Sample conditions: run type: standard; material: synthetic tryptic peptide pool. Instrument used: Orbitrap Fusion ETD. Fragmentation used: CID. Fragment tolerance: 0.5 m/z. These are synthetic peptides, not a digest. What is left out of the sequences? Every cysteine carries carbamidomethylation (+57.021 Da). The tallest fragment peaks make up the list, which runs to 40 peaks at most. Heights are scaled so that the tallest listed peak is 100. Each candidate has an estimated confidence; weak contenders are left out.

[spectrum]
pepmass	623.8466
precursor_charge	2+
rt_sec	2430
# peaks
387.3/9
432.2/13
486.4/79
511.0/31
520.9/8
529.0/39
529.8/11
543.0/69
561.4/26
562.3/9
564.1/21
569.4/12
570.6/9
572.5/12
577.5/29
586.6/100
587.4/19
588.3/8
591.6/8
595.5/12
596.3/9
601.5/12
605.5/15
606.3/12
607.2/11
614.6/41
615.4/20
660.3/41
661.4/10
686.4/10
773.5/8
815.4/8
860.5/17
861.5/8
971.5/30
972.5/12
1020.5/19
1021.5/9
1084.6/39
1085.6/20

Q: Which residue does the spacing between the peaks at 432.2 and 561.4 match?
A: The gap is 129.2, which matches glutamate (E), residue mass 129.0.

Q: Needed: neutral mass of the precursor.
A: M = (m/z − 1.00728) × 2 = 1245.679 Da.

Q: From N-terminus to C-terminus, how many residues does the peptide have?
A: Length: 11 residues.

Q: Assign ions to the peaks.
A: 432.2 y(4) | 561.4 y(5) | 660.3 y(6) | 773.5 y(7) | 860.5 y(8) | 1020.5 y(9) | 511.0 y(9)^2+ | 686.4 b(6) | 815.4 b(7) | 971.5 b(8) | 486.4 b(8)^2+ | 1084.6 b(9) | 543.0 b(9)^2+ | 586.6 b(10)^2+ | 387.3 b(3) or y(7)^2+ | 614.6 prec-H2O^2+ | 562.3 y(5) iso1 | 661.4 y(6) iso1 | 861.5 y(8) iso1 | 972.5 b(8) iso1 | 1021.5 y(9) iso1 | 1085.6 b(9) iso1

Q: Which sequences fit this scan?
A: ILCSLVERISG, probability 0.99

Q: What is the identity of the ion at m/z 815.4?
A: m/z 815.4 = b(7); the first 7 residues (ILCSLVE), charge 1+.

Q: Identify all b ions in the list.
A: b6, b7, b8, b9 and b10.

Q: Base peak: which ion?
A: m/z 586.6 is labelled b(10)^2+, which refers to the first 10 residues (ILCSLVERIS), charge 2+.

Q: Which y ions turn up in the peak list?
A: y4, y5, y6, y7, y8 and y9.